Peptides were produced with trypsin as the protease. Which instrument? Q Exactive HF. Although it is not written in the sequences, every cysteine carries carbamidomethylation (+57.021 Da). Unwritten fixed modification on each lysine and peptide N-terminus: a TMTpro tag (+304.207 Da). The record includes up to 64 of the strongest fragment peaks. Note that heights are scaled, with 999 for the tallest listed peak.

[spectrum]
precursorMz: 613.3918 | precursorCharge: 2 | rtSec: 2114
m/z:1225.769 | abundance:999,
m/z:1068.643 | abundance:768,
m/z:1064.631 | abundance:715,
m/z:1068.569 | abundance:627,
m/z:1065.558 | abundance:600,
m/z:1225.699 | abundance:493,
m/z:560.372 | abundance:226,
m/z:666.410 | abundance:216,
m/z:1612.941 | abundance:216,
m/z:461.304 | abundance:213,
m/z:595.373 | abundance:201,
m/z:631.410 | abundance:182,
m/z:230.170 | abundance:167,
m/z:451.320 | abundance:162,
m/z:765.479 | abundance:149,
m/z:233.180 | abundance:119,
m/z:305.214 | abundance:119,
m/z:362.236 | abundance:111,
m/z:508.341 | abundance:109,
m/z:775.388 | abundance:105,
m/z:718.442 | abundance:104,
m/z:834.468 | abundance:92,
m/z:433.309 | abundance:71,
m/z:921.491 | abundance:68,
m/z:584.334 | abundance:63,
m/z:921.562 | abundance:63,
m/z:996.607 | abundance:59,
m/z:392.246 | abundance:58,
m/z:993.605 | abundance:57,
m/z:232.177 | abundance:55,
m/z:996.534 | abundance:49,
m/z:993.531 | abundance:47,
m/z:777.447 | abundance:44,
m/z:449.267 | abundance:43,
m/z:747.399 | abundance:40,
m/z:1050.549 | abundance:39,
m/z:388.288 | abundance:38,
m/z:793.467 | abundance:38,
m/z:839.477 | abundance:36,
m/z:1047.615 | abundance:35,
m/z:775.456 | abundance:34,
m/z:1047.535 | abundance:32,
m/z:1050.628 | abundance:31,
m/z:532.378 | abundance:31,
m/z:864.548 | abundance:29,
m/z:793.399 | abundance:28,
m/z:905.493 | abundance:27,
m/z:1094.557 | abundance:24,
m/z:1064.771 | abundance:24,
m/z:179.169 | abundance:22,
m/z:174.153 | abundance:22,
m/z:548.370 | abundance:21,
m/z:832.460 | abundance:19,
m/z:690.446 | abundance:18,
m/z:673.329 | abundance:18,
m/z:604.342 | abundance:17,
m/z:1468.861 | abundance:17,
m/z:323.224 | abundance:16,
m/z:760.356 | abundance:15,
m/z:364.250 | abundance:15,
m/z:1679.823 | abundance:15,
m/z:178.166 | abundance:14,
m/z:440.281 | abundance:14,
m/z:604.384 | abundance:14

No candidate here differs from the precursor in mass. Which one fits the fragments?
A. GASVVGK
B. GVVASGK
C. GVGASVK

B

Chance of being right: 0.99
Ions assigned:
mz,ion
451.320,y1 +K
508.341,y2 +G
595.373,y3 +S
666.410,y4 +A
765.479,y5 +V
864.548,y6 +V
362.236,b1 +G
461.304,b2 +V
560.372,b3 +V
631.410,b4 +A
718.442,b5 +S
775.456,b6 +G
433.309,a2
532.378,a3
690.446,a5
604.384,precursor-H2O^2
1225.769,precursor
305.214,intact tag